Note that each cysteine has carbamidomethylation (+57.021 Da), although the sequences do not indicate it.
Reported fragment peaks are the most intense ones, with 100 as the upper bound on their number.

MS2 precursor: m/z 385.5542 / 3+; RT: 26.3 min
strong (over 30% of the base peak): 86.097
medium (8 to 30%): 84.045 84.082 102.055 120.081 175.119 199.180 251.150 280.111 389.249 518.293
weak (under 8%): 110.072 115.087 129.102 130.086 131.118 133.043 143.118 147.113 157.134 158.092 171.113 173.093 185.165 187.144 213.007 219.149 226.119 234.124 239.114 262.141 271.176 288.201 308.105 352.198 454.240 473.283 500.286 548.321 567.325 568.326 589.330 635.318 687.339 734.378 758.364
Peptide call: LHTLTAETLR (99%)
Formula: C50H87N15O16
Intensity explained: 63%
Observed mass: 1153.641 Da
Order taken from the database: L1-H2, L4-T5
Fragment annotation:
mz,ion
86.097,L/I immonium
175.119,y1
389.249,y3
102.055,E immonium
84.045,E-H2O immonium
251.150,b2
518.293,y4
110.072,H immonium
589.330,y5
352.198,b3
500.286,y4-H2O
548.321,b5-H2O
288.201,y2
158.092,y1-NH3
271.176,y2-NH3
173.093,internal-TA
239.114,internal-HT

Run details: organism=Microbacterium sp. Sample conditions: strain: HG3. Peptides were generated by digestion with trypsin. These spectra were measured on Q Exactive HF.